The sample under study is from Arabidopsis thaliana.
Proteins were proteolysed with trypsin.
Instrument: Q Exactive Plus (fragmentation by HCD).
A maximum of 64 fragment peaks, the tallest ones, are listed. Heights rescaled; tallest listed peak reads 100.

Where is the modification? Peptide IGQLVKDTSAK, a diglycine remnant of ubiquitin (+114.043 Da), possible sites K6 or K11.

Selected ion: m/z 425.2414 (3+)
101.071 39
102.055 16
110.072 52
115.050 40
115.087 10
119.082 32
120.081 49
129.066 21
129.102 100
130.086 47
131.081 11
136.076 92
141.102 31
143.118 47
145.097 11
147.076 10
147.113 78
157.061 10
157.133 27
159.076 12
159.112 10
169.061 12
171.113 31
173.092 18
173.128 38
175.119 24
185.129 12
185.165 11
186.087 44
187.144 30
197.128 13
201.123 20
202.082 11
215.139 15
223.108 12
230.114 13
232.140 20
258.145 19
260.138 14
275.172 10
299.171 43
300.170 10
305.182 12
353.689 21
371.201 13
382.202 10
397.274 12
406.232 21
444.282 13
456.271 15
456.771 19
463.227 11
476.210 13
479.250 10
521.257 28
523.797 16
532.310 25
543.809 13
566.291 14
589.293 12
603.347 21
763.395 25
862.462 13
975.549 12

A modification at K6 accounts for y1 at 147.113, y4 at 406.232 and y5 at 521.257, whereas one at K11 does not. So it is K6: IGQLVK(gg)DTSAK.

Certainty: 0.99
Fragment assignments: 147.113 y1, 305.182 y3, 406.232 y4, 521.257 y5, 763.395 y6, 382.202 y6++, 862.462 y7, 975.549 y8, 171.113 b2, 299.171 b3, 129.102 y1-H2O, 130.086 y1-NH3, 201.123 y2-NH3, 143.118 a2, 101.071 imm. Q